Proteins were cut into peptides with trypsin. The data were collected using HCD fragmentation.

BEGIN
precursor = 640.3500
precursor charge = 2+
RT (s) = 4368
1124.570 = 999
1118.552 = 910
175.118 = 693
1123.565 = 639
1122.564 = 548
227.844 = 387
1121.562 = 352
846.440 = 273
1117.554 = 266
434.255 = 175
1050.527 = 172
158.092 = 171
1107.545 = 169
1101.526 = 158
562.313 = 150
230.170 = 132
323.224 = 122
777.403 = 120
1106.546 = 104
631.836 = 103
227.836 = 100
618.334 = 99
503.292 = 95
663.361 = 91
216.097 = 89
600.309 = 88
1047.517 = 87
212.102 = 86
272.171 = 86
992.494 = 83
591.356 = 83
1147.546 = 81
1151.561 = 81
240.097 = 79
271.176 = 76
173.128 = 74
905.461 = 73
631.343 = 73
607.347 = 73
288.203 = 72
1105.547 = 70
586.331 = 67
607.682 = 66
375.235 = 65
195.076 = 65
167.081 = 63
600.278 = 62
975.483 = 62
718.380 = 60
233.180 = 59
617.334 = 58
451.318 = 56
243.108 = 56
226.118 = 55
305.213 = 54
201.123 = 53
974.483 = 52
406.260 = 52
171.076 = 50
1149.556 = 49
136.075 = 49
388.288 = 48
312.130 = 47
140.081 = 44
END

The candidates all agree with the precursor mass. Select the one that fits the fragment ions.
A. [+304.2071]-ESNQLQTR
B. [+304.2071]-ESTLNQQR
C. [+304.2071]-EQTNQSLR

The peptide is [+304.2071]-EQTNQSLR (C). The b and y ions that match come to 3 for A, 3 for B and 13 for C.

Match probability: 99%
Matched peaks: y(1)-NH3 (158.092), y(1) (175.118), y(2)-NH3 (271.176), y(2) (288.203), cleaved tag (305.213), y(3) (375.235), a(1) (406.260), b(1) (434.255), y(4) (503.292), b(2) (562.313), y(5)-NH3 (600.309), y(5) (617.334), precursor-H2O++ (631.343), precursor-NH3++ (631.836), b(3) (663.361), y(6) (718.380), b(4) (777.403), y(7) (846.440), b(5) (905.461), b(6)-H2O (974.483), b(6)-H2O isotope (975.483), b(6) (992.494)